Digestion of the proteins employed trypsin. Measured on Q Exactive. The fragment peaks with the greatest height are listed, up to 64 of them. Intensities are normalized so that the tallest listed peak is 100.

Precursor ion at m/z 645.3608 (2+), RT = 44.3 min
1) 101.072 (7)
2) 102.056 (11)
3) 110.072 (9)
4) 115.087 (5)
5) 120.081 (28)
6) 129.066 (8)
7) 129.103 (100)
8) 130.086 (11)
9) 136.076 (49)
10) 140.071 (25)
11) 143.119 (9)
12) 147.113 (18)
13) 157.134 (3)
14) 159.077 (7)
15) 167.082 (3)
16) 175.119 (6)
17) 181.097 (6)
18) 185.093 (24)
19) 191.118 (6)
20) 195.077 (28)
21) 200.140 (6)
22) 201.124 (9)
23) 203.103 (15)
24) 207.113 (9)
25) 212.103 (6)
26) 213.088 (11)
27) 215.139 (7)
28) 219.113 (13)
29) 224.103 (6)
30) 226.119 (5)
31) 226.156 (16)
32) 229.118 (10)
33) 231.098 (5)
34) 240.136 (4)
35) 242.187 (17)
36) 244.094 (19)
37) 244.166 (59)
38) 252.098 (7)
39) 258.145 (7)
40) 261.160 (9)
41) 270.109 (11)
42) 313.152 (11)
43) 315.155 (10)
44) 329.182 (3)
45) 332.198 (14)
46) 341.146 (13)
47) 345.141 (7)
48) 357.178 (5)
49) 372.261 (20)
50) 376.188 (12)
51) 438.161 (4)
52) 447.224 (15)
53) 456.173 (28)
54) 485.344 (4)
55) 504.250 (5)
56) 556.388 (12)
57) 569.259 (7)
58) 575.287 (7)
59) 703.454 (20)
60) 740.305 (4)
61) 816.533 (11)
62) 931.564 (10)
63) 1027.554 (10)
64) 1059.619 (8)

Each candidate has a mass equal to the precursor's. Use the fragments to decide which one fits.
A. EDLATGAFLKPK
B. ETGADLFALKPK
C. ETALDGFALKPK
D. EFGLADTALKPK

B - ETGADLFALKPK. Matched fragment ions of the b and y series: 5 for A, 10 for B, 8 for C and 6 for D.

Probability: 99%
Peaks accounted for:
- 102.056: a1+
- 120.081: imm F
- 129.103: y1-H2O+
- 130.086: y1-NH3+
- 147.113: y1+
- 203.103: a2+
- 213.088: b2-H2O+
- 226.156: y2-H2O+
- 231.098: b2+
- 244.094: int(GAD)
- 244.166: y2+
- 270.109: b3-H2O+
- 332.198: int(LFA)
- 341.146: b4-H2O+
- 345.141: int(TGAD)
- 357.178: int(GADL)
- 372.261: y3+
- 376.188: int(DLF)
- 447.224: int(ADLF)
- 456.173: b5-H2O+
- 485.344: y4+
- 556.388: y5+
- 569.259: b6-H2O+
- 703.454: y6+
- 816.533: y7+
- 931.564: y8+
- 1059.619: y10+